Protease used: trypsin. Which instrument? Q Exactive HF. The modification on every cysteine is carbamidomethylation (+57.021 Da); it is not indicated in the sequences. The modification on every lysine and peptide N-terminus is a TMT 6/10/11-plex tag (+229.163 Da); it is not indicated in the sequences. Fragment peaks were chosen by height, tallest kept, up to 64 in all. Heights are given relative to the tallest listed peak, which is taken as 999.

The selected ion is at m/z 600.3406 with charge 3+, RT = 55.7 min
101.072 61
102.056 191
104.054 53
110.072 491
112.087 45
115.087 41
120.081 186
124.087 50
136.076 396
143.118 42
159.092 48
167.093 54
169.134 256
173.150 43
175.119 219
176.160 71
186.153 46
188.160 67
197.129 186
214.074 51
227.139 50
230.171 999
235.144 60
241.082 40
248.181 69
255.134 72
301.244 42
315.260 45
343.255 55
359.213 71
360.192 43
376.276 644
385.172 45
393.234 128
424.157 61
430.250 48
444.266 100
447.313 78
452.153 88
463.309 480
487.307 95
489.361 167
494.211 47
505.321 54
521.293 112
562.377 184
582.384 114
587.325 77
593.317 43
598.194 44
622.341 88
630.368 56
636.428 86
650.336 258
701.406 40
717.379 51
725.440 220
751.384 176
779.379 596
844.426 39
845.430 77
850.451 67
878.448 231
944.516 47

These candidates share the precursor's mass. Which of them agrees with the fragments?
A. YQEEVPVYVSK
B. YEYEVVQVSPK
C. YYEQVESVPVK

A - YQEEVPVYVSK.

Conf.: almost certain, 99%
Peak identities: 101.072 = imm. Q, 102.056 = imm. E, 136.076 = imm. Y, 230.171 = intact tag, 360.192 = PVY internal, 376.276 = y1+, 393.234 = b1+, 463.309 = y2+, 521.293 = b2+, 562.377 = y3+, 622.341 = a3+, 650.336 = b3+, 725.440 = y4+, 751.384 = a4+, 779.379 = b4+, 850.451 = a5+, 878.448 = b5+